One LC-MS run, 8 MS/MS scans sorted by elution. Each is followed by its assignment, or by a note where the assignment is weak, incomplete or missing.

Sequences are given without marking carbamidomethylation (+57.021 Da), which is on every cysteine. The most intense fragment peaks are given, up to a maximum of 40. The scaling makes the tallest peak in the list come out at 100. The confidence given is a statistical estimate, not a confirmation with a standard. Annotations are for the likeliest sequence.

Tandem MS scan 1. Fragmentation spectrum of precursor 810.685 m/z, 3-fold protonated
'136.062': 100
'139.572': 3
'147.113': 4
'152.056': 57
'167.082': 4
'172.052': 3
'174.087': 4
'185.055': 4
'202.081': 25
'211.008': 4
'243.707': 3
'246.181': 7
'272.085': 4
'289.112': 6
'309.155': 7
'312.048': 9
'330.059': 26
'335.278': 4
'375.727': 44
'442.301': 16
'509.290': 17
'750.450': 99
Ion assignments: 147.113 [y1], 174.087 [a2], 185.055 [b2-NH3], 202.081 [b2], 246.181 [y2], 272.085 [b3-NH3], 289.112 [b3], 309.155 [int. PPN], 375.727 [y7++], 442.301 [y4], 509.290 [y10-H3PO4++], 750.450 [y7]
Proposed peptide: SNSQSDSHDEEVS[+79.9663]PTPPNPVVK [probable, 85%]; or SNSQSDSHDEEVSPT[+79.9663]PPNPVVK [unlikely, 5%]
The site of the modification is ambiguous.
Organism: Homo sapiens | Order not shown by the fragments: S1-N2, Q4-T15, P16-N18, P19-V20

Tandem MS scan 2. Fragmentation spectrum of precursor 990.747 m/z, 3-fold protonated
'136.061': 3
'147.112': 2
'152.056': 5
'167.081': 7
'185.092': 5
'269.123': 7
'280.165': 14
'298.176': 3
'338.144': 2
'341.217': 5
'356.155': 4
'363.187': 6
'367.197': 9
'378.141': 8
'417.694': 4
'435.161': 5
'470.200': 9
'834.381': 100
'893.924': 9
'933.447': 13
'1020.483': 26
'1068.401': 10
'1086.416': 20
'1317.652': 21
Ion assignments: 147.112 [y1], 167.081 [b2-H3PO4], 185.092 [int. PS], 269.123 [int. PGN], 280.165 [b3-H3PO4], 298.176 [int. PIS], 356.155 [int. PGNS], 363.187 [y3], 367.197 [b4-H3PO4], 378.141 [b3], 417.694 [y8++], 470.200 [int. PGNSN], 834.381 [y8], 893.924 [y18++], 933.447 [y9], 1020.483 [y10], 1086.416 [b11-H3PO4], 1317.652 [y13]
Proposed peptide: S[+79.9663]PISDNSGCDAPGNSNPSLSVPSSAESEK [possible, 45%]; or SPIS[+79.9663]DNSGCDAPGNSNPSLSVPSSAESEK [unlikely, 25%]; or SPISDNS[+79.9663]GCDAPGNSNPSLSVPSSAESEK [unlikely, 15%]
The site of the modification is ambiguous.
Organism: Homo sapiens

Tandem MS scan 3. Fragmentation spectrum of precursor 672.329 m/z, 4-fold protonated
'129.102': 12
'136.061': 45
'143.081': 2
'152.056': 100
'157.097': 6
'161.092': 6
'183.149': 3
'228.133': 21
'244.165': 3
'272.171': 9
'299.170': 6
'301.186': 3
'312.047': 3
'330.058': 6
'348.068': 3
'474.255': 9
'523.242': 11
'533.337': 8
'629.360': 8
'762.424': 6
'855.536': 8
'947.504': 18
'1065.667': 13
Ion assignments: 129.102 [y1-H2O], 244.165 [y2], 301.186 [y3], 533.337 [y10++], 629.360 [y6], 855.536 [y8], 1065.667 [y10]
Proposed peptide: TS[+79.9663]SS[+79.9663]ETEEKKPEKPLILQSLGPK [unlikely, 10%]; or TS[+79.9663]S[+79.9663]SETEEKKPEKPLILQSLGPK [unlikely, 10%]; or TSS[+79.9663]S[+79.9663]ETEEKKPEKPLILQSLGPK [unlikely, 5%]; or T[+79.9663]S[+79.9663]SSETEEKKPEKPLILQSLGPK [unlikely, 5%]
The site of the modification is ambiguous.

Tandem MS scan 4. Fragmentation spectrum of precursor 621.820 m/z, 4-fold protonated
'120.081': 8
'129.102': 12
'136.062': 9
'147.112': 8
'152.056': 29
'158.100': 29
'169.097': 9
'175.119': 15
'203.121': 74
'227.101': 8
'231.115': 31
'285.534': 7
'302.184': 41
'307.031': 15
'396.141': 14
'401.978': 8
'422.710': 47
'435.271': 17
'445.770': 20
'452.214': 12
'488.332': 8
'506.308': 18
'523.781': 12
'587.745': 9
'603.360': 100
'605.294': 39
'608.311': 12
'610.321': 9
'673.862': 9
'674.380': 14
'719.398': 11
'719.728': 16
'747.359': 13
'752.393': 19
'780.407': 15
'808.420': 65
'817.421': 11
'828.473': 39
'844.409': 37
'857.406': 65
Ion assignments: 120.081 [immonium F], 169.097 [int. PA], 175.119 [y1], 203.121 [a2], 227.101 [int. PE], 231.115 [b2], 302.184 [y5++], 435.271 [y3], 506.308 [y4], 603.360 [y5], 808.420 [b15-H3PO4++], 828.473 [y8], 857.406 [b15++]
Proposed peptide: MVIQLRPGRS[+79.9663]PEPDGPAPAFLR [probable, 90%]
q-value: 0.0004 | Organism: Homo sapiens | Order not shown by the fragments: M1-V2, I3-D14, P16-A17, F20-L21

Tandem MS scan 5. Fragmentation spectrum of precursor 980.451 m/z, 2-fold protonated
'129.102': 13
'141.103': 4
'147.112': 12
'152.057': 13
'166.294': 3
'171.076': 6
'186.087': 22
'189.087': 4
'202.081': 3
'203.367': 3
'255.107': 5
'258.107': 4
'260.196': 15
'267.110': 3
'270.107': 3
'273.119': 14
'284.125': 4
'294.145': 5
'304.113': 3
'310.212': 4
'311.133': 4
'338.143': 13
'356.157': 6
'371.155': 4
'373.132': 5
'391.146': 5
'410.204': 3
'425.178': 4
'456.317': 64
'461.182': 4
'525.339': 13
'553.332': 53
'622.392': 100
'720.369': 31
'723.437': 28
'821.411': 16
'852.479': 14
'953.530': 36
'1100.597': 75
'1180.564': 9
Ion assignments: 129.102 [y1-H2O], 147.112 [y1], 171.076 [int. ST-H2O], 186.087 [b2], 189.087 [int. ST], 202.081 [int. NS], 255.107 [b3-H2O], 260.196 [y2], 273.119 [b3], 304.113 [int. TSD], 310.212 [int. PVL], 356.157 [b4-H2O], 391.146 [int. STSD], 456.317 [y4], 525.339 [y5-H3PO4], 622.392 [y6-H3PO4], 720.369 [y6], 723.437 [y7-H3PO4], 821.411 [y7], 852.479 [y8-H3PO4], 953.530 [y9-H3PO4], 1100.597 [y10-H3PO4], 1180.564 [y10-H2O]
Proposed peptide: ANSTSDSVFTETPS[+79.9663]PVLK [confident, 99%]
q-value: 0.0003 | Organism: Homo sapiens | Order not shown by the fragments: A1-N2, T4-E11, P13-S14, P15-V16

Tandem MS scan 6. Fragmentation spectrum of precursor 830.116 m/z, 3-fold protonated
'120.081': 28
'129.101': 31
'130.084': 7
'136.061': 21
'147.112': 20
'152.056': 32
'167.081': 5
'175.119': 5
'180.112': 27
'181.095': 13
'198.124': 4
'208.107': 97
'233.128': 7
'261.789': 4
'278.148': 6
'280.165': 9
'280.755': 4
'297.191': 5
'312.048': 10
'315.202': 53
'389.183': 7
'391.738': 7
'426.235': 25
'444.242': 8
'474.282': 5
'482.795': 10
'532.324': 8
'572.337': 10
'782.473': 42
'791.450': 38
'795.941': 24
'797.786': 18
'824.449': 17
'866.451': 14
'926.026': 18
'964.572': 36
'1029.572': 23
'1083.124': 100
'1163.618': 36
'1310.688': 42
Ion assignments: 120.081 [immonium F], 129.101 [y1-H2O], 130.084 [y1-NH3], 147.112 [y1], 198.124 [a2], 208.107 [b2-H2O], 297.191 [y3-H2O], 315.202 [y3], 389.183 [int. PYQ], 391.738 [y7++], 426.235 [y4-H2O], 444.242 [y4], 482.795 [y9-H3PO4++], 532.324 [y10-H3PO4++], 572.337 [y5], 782.473 [y7], 866.451 [b7-NH3], 964.572 [y9-H3PO4], 1083.124 [y19-H3PO4++], 1163.618 [b10-NH3], 1310.688 [b11-NH3]
Proposed peptide: QPPYQLRPSLFVLS[+79.9663]PIKEPAK [probable, 90%]
Organism: Homo sapiens | Order not shown by the fragments: Q1-S14, P15-I16, P19-A20

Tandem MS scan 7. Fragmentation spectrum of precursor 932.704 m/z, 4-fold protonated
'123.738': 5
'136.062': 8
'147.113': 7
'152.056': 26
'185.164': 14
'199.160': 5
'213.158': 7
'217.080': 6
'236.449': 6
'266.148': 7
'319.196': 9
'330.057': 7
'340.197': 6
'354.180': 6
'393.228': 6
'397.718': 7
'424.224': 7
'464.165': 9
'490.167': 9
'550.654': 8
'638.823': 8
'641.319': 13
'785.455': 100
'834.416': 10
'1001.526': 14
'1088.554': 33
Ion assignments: 147.113 [y1], 185.164 [a2], 213.158 [b2], 217.080 [int. SE], 266.148 [int. PPA], 319.196 [y3], 393.228 [y7++], 490.167 [int. PS[+79.9663]PQ], 785.455 [y7], 1001.526 [y9], 1088.554 [y10]
Proposed peptide: LVSPPASAAASSPSSSPS[+79.9663]PQPVSELDLSSEPQQLTAK [unlikely, 10%]; or LVSPPASAAASS[+79.9663]PSSSPSPQPVSELDLSSEPQQLTAK [unlikely, 10%]; or LVSPPASAAASSPSSS[+79.9663]PSPQPVSELDLSSEPQQLTAK [unlikely, 10%]; or LVS[+79.9663]PPASAAASSPSSSPSPQPVSELDLSSEPQQLTAK [unlikely, 10%]
The site of the modification is ambiguous.

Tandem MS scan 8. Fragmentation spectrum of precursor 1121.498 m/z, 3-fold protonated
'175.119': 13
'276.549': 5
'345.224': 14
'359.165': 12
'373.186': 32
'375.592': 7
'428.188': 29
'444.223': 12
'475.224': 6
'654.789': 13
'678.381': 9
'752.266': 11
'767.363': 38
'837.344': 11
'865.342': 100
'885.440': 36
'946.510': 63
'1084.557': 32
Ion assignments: 175.119 [y1], 345.224 [y3], 359.165 [b3], 373.186 [int. PFQ], 428.188 [b4-H3PO4], 444.223 [int. PFQA], 654.789 [b11++], 678.381 [y6], 752.266 [b6], 767.363 [b7-H3PO4], 837.344 [a7], 865.342 [b7], 946.510 [y9]
Proposed peptide: RSDS[+79.9663]PEIPFQAAAGPSDGLDASS[+79.9663]PGNSFVGLR [likely, 65%]; or RSDS[+79.9663]PEIPFQAAAGPSDGLDAS[+79.9663]SPGNSFVGLR [unlikely, 10%]; or RSDS[+79.9663]PEIPFQAAAGPS[+79.9663]DGLDASSPGNSFVGLR [unlikely, 5%]
The site of the modification is ambiguous.
Organism: Homo sapiens

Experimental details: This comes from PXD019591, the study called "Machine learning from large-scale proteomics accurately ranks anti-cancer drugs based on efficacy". Species of origin: Homo sapiens. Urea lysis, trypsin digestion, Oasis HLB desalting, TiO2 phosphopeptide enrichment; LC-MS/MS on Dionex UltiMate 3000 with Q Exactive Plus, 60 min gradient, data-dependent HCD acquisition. The sample: material: cancer cell line. Digestion was done with trypsin. Instrument | Q Exactive Plus.